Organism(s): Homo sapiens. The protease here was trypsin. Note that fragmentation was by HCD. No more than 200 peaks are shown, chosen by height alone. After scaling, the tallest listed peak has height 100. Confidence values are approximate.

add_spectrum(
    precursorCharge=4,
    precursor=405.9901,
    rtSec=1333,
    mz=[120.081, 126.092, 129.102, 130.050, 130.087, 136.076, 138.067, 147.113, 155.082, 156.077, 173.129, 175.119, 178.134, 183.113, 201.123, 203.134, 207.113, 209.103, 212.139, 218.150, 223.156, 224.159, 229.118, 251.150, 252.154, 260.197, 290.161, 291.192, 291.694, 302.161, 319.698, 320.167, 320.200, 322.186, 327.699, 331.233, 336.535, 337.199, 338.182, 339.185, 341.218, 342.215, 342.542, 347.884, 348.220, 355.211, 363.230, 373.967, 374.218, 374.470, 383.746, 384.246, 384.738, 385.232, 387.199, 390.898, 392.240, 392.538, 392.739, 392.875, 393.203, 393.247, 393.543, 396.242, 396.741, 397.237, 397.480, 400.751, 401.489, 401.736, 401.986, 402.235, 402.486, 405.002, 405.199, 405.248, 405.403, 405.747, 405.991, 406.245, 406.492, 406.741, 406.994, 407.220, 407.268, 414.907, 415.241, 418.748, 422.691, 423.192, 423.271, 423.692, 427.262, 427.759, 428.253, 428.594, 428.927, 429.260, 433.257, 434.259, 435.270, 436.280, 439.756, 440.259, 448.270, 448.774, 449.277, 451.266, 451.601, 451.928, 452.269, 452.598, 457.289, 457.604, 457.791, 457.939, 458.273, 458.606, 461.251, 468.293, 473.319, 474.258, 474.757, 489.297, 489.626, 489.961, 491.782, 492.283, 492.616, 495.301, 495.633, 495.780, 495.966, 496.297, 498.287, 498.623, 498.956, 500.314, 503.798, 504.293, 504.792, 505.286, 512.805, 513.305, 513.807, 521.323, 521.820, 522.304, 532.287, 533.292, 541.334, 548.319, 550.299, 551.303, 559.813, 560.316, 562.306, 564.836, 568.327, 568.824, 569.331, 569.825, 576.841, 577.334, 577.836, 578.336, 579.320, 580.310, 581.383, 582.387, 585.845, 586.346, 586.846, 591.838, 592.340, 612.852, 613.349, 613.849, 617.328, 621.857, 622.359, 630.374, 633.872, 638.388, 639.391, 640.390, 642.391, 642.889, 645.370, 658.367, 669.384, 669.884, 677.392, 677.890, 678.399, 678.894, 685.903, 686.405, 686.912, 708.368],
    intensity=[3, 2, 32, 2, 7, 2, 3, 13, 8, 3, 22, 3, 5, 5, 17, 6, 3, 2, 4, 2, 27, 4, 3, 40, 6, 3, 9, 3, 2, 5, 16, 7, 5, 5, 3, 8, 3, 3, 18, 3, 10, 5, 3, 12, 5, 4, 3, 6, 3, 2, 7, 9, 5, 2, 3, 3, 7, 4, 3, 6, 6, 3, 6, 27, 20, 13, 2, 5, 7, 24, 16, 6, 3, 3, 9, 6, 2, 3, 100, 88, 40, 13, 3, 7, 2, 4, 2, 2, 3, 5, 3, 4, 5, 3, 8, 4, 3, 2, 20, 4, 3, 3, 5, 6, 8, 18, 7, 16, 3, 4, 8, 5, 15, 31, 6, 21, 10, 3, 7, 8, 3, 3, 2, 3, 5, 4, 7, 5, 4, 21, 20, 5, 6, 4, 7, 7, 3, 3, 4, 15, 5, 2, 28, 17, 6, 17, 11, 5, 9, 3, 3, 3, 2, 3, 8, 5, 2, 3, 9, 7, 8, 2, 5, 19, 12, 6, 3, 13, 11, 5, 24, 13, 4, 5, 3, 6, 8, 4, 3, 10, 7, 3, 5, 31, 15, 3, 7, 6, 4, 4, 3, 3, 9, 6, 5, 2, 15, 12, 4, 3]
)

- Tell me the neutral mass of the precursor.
  Neutral mass = 4 × (m/z − 1.00728) = 1619.931 Da.

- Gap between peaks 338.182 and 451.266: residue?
  The gap is 113.084, which matches leucine or isoleucine (L/I), residue mass 113.084.

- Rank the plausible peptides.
  HLSIEQLNARRRK, probability 99%

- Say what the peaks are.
  y1 (147.113), y6^2+ (400.751), y7^2+ (457.289), y8^2+ (521.323), y8^3+ (347.884), y9^2+ (585.845), y9^3+ (390.898), y10^2+ (642.391), y10^3+ (428.594), y11^2+ (685.903), y11^3+ (457.604), y12^3+ (495.301), b2 (251.150), b3 (338.182), b4 (451.266), b5 (580.310), b6 (708.368), y1-H2O (129.102), y1-NH3 (130.087), y6-NH3^2+ (392.240), y8-NH3^2+ (512.805), y9-H2O^2+ (576.841), y9-NH3^2+ (577.334), y10-NH3^2+ (633.872), y11-NH3^2+ (677.392), b4-H2O (433.257), a2 (223.156), a4 (423.271), precursor-H2O^4+ (401.489), precursor-NH3^4+ (401.736), precursor^4+ (405.991), int(LS-CO) (173.129), int(LS-H2O) (183.113), int(LS) (201.123), int(ARR) (384.246), int(NARR) (498.287), a2 isotope (224.159), b2 isotope (252.154), b3 isotope (339.185), y8^3+ isotope (348.220), y6-NH3^2+ isotope (392.739), precursor-NH3^4+ isotope (401.986), precursor-NH3^4+ 2nd isotope (402.235), precursor-NH3^4+ 3rd isotope (402.486), precursor^4+ isotope (406.245), precursor^4+ 2nd isotope (406.492), precursor^4+ 3rd isotope (406.741), y10^3+ isotope (428.927), y10^3+ 2nd isotope (429.260), b4-H2O isotope (434.259), b4 isotope (452.269), y7^2+ isotope (457.791), y11^3+ isotope (457.939), y11^3+ 2nd isotope (458.273), y11^3+ 3rd isotope (458.606), y12^3+ isotope (495.633), y12^3+ 2nd isotope (495.966), y12^3+ 3rd isotope (496.297), y8-NH3^2+ isotope (513.305), y8-NH3^2+ 2nd isotope (513.807), y8^2+ isotope (521.820), y9-NH3^2+ isotope (577.836), y9-NH3^2+ 2nd isotope (578.336), y9^2+ isotope (586.346), y9^2+ 2nd isotope (586.846), y10^2+ isotope (642.889), y11-NH3^2+ isotope (677.890), y11^2+ isotope (686.405), y11^2+ 2nd isotope (686.912)

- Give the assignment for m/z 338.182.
  The signal at m/z 338.182 is annotated b3: the first 3 residues (HLS), charge 1+.